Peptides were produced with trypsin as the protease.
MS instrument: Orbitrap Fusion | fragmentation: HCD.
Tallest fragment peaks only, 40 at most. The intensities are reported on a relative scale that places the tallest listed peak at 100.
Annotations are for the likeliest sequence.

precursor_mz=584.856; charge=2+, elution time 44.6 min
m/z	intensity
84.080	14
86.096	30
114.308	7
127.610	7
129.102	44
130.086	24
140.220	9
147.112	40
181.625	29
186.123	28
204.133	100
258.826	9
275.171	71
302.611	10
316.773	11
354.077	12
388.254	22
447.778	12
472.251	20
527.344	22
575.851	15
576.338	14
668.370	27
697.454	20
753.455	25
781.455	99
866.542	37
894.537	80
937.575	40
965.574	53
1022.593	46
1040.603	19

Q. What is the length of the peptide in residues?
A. Its length is 11 residues.

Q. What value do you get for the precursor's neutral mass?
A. 1167.697 Da, the result of (m/z minus 1.00728) times 2.

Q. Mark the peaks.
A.
- y1 +K, 147.112
- y2 +G, 204.133
- y3 +A, 275.171
- y4 +L, 388.254
- y7 +PVI, 697.454
- y10 2+ +TVR, 527.344
- b4, 472.251
- b6 +PV, 668.370
- b7 +I, 781.455
- b8 +L, 894.537
- b9 +A, 965.574
- b10 +G, 1022.593
- y1-H2O, 129.102
- y1-NH3, 130.086
- y2-H2O, 186.123
- a7, 753.455
- a8, 866.542
- a9, 937.575
- precursor-H2O 2+, 575.851
- precursor-NH3 2+, 576.338
- immonium K-NH3, 84.080
- immonium L/I, 86.096

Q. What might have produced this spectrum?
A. DTVRPVILAGK
How sure: 99%

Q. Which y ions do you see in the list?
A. y1, y2, y3, y4, y7 and y10.